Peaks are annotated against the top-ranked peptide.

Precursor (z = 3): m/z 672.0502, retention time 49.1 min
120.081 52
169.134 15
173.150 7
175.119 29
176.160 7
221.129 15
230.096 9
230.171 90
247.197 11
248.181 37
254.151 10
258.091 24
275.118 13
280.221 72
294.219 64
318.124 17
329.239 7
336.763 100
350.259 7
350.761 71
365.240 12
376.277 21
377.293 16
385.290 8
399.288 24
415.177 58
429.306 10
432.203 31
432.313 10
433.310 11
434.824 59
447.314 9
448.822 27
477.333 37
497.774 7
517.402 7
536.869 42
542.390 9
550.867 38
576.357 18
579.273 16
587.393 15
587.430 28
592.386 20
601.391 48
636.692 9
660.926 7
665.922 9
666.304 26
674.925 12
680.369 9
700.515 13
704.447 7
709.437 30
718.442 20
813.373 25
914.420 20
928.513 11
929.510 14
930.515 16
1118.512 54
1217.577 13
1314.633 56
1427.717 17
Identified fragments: [(175.119, "y1 +R"), (432.203, "y3 +PC(+57.02)"), (579.273, "y4 +F"), (666.304, "y5 +S"), (813.373, "y6 +F"), (914.420, "y7 +T"), (1118.512, "y9 +GF"), (1217.577, "y10 +V"), (1314.633, "y11 +P"), (1427.717, "y12 +L"), (587.430, "b1 +(+229.16)-K(+229.16)"), (294.219, "b1^2+"), (700.515, "b2 +L"), (350.761, "b2^2+"), (399.288, "b3^2+ +P"), (448.822, "b4^2+ +V"), (477.333, "b5^2+ +G"), (550.867, "b6^2+ +F"), (601.391, "b7^2+ +T"), (674.925, "b8^2+ +F"), (718.442, "b9^2+ +S"), (318.124, "y2-17"), (415.177, "y3-17"), (592.386, "b7-18^2+"), (665.922, "b8-18^2+"), (709.437, "b9-18^2+"), (230.096, "int(PC(+57.02)-28)"), (254.151, "int(PVG)"), (258.091, "int(PC(+57.02))"), (120.081, "imm F"), (230.171, "tag ion")]
Rank 1: (+229.16)-K(+229.16)LPVGFTFSFPC(+57.02)R
Assignment confidence: secure, 99%
Modifications: a TMT 6/10/11-plex tag on the N-terminus, a TMT 6/10/11-plex tag on K1 and carbamidomethylation on C12; Elemental formula: C90[13C]8H150N20[15N]2O21S; Precursor error: +0.6 ppm; Cleavages seen: 11 of 12; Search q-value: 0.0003; Protein match: Hexokinase-1 (Hk1, P05708); Position in protein: 147-159; Measured neutral mass: 2013.129 Da; Residues whose order the peaks leave open: P11-C12

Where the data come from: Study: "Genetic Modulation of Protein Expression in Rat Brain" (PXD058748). The biological source of the sample is Rattus norvegicus. Sample details: material: whole brain. Digestion of the proteins employed trypsin. Instrument used: Orbitrap Fusion. Fragmentation used: HCD.